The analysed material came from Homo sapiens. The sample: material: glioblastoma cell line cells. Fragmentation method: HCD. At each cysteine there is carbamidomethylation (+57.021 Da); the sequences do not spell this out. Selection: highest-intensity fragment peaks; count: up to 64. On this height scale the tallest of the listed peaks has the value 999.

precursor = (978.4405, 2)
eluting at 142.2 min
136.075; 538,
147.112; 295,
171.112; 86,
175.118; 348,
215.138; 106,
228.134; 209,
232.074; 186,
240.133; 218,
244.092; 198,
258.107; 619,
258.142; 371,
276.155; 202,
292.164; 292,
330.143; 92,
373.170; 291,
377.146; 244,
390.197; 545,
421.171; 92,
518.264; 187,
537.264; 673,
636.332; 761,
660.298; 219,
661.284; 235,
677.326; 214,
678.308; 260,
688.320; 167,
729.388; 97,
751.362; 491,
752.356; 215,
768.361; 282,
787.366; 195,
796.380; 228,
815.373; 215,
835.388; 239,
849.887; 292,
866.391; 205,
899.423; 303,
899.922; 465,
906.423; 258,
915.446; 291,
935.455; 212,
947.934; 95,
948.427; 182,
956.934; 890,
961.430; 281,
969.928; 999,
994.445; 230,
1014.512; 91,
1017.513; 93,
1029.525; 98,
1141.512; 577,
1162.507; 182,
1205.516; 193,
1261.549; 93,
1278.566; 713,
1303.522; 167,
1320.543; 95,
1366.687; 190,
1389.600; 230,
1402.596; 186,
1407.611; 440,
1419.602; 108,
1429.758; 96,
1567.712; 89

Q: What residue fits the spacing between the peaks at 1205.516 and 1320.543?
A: Difference 115.027, in line with aspartate (D) (residue mass 115.027).

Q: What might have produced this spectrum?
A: [+43.0058]-DVYKEHFQDDVFNEK
Assignment confidence: 99%
Alternative assignments: none in contention

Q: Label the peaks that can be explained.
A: Y immonium = 136.075; y1 = 147.112; int. QD = 244.092; b2 = 258.107; y2-H2O = 258.142; y2 = 276.155; int. YK = 292.164; y3-NH3 = 373.170; y3 = 390.197; b3 = 421.171; y4 = 537.264; y5 = 636.332; b5-H2O = 660.298; b5-NH3 = 661.284; b5 = 678.308; y6 = 751.362; y12++ = 768.361; a6 = 787.366; b6 = 815.373; y13++ = 849.887; y7 = 866.391; y14++ = 899.423; y14++ isotope = 899.922; precursor-NH3++ = 969.928; y8 = 994.445; y9 = 1141.512; b9 = 1205.516; y10-NH3 = 1261.549; y10 = 1278.566; b10-NH3 = 1303.522; b10 = 1320.543; y11-H2O = 1389.600; b11-NH3 = 1402.596; y11 = 1407.611; b11 = 1419.602

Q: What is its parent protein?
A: Nicotinamide phosphoribosyltransferase (NAMPT, P43490), residues 85 to 99.

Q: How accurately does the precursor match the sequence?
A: Theory gives m/z 978.4421; the error is then -1.7 ppm.